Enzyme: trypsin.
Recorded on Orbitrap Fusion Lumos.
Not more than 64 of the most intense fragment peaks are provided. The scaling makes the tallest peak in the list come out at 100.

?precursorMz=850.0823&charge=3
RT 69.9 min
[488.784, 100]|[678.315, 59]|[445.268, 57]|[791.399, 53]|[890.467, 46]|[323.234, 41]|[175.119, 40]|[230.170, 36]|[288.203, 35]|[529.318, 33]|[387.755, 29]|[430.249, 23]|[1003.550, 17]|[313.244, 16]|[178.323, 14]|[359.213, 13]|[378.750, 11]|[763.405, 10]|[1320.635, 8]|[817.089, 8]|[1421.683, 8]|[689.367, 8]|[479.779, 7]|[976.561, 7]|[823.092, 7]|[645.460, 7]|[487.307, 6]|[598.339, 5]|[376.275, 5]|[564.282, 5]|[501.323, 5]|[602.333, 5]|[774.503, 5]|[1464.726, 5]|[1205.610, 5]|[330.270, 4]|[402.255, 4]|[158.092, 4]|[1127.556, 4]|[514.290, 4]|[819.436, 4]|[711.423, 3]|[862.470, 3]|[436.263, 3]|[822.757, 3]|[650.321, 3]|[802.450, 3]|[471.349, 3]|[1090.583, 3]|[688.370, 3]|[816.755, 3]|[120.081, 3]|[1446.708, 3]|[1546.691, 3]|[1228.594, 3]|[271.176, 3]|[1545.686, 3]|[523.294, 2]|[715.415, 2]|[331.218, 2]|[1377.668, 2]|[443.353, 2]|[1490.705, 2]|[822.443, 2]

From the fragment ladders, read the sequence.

Precursor m/z 850.0823, charge 3+, neutral mass 2547.225 Da.

The y series goes from the C-terminus, and its starting value is water plus a proton (19.018):
y1 175.119: +156.101 = R
y2 288.203: +113.084 = L/I
y3 645.460: +357.257 = K(+229.16)
y4 774.503: +129.043 = E
y6 976.561: +202.058 = perhaps A + M, or D + S (order unknown)
y7 1127.556: +150.995 = C(+47.98)
y8 1228.594: +101.038 = T
y(n) 1545.686: +317.092 = a gap (residues unknown)
Step from the final y ion to the whole peptide (MH+): 1002.55 = a gap (residues unknown)

b ions in order from the N-terminus, measured from a proton (1.007):
b1 359.213: +358.206 = E with the terminal +229.16
b2 430.249: +71.036 = A
b3 529.318: +99.069 = V
b4 678.315: +148.997 = C(+45.99)
b5 791.399: +113.084 = L/I
b6 890.467: +99.068 = V
b7 1003.550: +113.083 = L/I
b8 1090.583: +87.033 = S
b9 1205.610: +115.027 = D
b10 1320.635: +115.025 = D
b11 1421.683: +101.048 = T

These singly charged ions give only part of the sequence: (tmt)-EAVC(mmts)LVLSDDTC(triox)<202.058>EK(tmt)LR. L stands for leucine or isoleucine, which have the same mass.

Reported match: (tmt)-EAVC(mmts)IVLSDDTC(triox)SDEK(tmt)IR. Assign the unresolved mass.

- SD: calculated 202.059, observed 202.058
Peptide mass: 2547.227 Da (calculated).

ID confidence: 0.90
Fragment annotation: y1-NH3 (158.092), y1 (175.119), cleaved tag (230.170), y2-NH3 (271.176), y2 (288.203), y3++ (323.234), a1 (331.218), b1 (359.213), y4-H2O++ (378.750), y4++ (387.755), a2 (402.255), b2 (430.249), y5-H2O++ (436.263), int. K(tmt)I-CO (443.353), y5++ (445.268), int. K(tmt)I (471.349), y6-H2O++ (479.779), int. EK(tmt) (487.307), y6++ (488.784), a3 (501.323), b3 (529.318), y7++ (564.282), int. DEK(tmt) (602.333), y3 (645.460), a4 (650.321), b4 (678.315), int. SDEK(tmt) (689.367), int. DEK(tmt)I (715.415), a5 (763.405), y4 (774.503), b5 (791.399), a6 (862.470), b6 (890.467), y6 (976.561), b7 (1003.550), b8 (1090.583), y7 (1127.556), b9 (1205.610), y8 (1228.594), b10 (1320.635), b11 (1421.683), y11 (1545.686), y11 13C (1546.691)